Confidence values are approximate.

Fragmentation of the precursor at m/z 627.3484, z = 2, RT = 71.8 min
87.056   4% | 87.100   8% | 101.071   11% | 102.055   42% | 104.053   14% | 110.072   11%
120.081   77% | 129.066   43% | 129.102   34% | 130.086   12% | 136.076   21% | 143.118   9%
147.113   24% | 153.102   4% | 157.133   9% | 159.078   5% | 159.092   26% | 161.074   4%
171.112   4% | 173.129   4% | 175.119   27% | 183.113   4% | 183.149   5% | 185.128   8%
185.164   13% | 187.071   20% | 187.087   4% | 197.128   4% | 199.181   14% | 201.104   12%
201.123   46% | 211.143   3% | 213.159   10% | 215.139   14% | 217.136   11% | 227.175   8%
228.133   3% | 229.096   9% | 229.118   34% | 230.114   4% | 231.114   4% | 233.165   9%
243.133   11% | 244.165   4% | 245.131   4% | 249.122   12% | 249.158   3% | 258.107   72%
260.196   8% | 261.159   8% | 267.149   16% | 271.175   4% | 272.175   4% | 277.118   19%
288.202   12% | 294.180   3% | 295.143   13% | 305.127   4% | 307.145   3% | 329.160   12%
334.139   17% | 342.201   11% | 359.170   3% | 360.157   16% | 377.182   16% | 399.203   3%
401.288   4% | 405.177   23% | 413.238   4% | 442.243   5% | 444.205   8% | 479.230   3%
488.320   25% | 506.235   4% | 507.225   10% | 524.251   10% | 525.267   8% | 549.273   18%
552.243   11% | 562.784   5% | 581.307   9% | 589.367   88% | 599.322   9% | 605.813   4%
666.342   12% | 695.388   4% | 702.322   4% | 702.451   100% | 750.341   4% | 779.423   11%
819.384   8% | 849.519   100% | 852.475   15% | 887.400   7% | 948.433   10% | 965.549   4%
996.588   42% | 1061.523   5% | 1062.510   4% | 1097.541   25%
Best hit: AGEFFITSILR (confident)
Modifications: none
Molecular formula: C59H92N14O16
Monoisotopic mass: 1252.6816 Da
Error: +0.5 ppm
Share of listed intensity explained: 61%
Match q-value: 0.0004
Protein's organism: Psylliodes chrysocephalus
Observed mass: 1252.682 Da
Stretches of unproven order: A1-G2
Ion assignments:
- 849.519: y7
- 702.451: y6
- 589.367: y5
- 120.081: imm F
- 258.107: b3
- 201.123: internal SI
- 129.066: b2
- 996.588: y8
- 102.055: imm E
- 175.119: y1
- 488.320: y4
- 405.177: b4
- 187.071: internal GE
- 277.118: internal EF
- 334.139: internal GEF
- 377.182: a4
- 267.149: internal FF-CO
- 199.181: internal IL-CO
- 215.139: internal IT
- 295.143: internal FF
- 288.202: y2
- 249.122: internal EF-CO
- 552.243: b5
- 101.071: a2
- 524.251: a5
- 233.165: internal FI-CO
- 227.175: internal IL
- 261.159: internal FI
- 159.078: internal GE-CO
- 230.114: a3
- 197.128: internal IT-H2O
- 401.288: y3
- 271.175: y2-NH3
- 183.113: internal SI-H2O
- 173.129: internal SI-CO
Likely co-fragmented peptide: DLLAAWIPIHSQDIC(cam)K, charge 3, m/z 627.33; its peaks: y1 147.113, b2 229.118, y2 307.145, b3 342.201, b4 413.238, y6 750.341, y7 887.400, y9 1097.541

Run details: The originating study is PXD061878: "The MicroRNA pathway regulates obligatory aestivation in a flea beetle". Source organism: Psylliodes chrysocephalus. The sample: material: whole body, adult females (pool of 4). Cleavage enzyme: trypsin. For these measurements the instrument was Q Exactive and fragmentation was done by HCD.